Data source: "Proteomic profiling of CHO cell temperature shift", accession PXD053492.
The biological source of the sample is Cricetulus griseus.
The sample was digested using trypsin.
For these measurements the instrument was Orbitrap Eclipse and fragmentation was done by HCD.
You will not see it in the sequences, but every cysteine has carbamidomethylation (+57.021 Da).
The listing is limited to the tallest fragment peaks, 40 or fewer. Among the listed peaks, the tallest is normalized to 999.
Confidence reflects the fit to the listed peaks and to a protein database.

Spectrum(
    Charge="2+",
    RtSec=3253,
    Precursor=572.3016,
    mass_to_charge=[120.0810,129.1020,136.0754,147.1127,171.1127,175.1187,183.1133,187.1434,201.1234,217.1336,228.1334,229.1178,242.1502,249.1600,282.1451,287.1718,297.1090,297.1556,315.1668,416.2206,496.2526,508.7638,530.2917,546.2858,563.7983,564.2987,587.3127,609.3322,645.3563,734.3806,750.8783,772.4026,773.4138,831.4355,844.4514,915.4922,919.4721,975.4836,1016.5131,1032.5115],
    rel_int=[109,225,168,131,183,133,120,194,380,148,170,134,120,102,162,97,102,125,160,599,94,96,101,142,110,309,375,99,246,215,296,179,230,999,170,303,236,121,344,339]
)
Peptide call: EVAAQVEELR, probability 99%
Elemental formula: C48H82N14O18; Mass error: -3.9 ppm; Intensity explained: 24%; Bonds covered: 6 of 9; Residues whose order the peaks leave open: E1-V2, E7-L9
Identified fragments:
| m/z | ion |
|---|---|
| 201.1234 | a2 |
| 915.4922 | y8 |
| 645.3563 | y5 |
| 773.4138 | y6 |
| 844.4514 | y7 |
| 282.1451 | b3-H2O |
| 546.2858 | y4 |
| 229.1178 | b2 |
| 175.1187 | y1 |
| 242.1502 | internal VAA |